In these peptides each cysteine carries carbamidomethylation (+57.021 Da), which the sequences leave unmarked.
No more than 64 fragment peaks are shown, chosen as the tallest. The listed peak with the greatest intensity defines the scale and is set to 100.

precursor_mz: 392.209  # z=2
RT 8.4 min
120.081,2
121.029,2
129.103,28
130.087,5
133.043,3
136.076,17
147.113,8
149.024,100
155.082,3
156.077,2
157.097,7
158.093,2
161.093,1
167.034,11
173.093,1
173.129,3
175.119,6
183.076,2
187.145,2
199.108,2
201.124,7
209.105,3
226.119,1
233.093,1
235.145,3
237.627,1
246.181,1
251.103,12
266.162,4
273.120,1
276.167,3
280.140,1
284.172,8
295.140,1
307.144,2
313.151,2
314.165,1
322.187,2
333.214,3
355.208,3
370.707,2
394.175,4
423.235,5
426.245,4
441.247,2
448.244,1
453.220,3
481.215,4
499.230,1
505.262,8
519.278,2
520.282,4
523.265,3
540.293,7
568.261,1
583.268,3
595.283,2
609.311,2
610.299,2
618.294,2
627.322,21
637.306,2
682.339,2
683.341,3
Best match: [Carbamyl]-LSNAAHK
Match probability: 85%
Monoisotopic mass: 782.4035 Da; Matched intensity: 30%; Bond coverage: 6 of 6; Source protein: Thyroxine-binding globulin (SERPINA7, P05543); Residues: 346-352; Organism: Homo sapiens; Order not shown by the fragments: none
What each peak is:
- a1, 129.103
- y1-17, 130.087
- y1, 147.113
- b1, 157.097
- b2-18, 226.119
- y2-18, 266.162
- internal-SNA, 273.120
- internal-AAH, 280.140
- y2, 284.172
- y6(2+), 314.165
- y3, 355.208
- y4, 426.245
- y5-17, 523.265
- y5, 540.293
- y6-18, 609.311
- y6-17, 610.299
- y6, 627.322
- b6, 637.306

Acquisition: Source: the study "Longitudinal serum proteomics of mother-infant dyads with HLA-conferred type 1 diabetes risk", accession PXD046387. Species: Homo sapiens. Conditions of this sample: material: serum; clinical group: HLA-conferred type 1 diabetes risk; time: time of delivery. Proteins were proteolysed with trypsin. Instrument used: Q Exactive HF. Fragmentation used: HCD.